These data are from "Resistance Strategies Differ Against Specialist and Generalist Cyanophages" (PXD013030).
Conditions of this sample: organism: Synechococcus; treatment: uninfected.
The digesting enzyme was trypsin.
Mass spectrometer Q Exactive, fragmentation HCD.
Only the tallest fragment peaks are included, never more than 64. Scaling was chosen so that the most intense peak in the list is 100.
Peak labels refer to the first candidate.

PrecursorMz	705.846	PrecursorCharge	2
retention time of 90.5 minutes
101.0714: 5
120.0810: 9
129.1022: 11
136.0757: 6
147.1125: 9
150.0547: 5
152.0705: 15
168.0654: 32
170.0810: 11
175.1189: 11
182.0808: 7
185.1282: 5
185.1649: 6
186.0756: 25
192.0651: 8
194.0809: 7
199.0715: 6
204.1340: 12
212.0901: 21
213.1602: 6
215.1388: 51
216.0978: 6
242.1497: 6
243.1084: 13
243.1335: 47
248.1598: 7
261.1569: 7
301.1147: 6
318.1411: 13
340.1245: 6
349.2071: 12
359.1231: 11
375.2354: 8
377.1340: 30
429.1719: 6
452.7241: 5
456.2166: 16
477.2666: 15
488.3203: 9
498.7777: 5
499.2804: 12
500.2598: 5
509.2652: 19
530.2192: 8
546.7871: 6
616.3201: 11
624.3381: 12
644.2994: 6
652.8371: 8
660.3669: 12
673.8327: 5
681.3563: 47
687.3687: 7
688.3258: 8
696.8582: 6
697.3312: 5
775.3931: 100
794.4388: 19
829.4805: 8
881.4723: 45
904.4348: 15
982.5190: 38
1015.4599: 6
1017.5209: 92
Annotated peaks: 147.1125 = y1 | 248.1598 = y2 | 349.2071 = y3 | 477.2666 = y5 | 624.3381 = y6 | 681.3563 = y7 | 794.4388 = y8 | 881.4723 = y9 | 982.5190 = y10 | 301.1147 = b3 | 429.1719 = b4 | 530.2192 = b5 | 129.1022 = y1-H2O | 546.7871 = y11-H2O++ | 697.3312 = precursor-NH3++ | 101.0714 = immonium Q | 120.0810 = immonium F
ID: AS(fo)NQTSLGFGATTK - 70%; (fo)-ASNQTSLGFGATTK - 20%
The peaks do not settle the modification site.
Precursor neutral mass: 1409.677 Da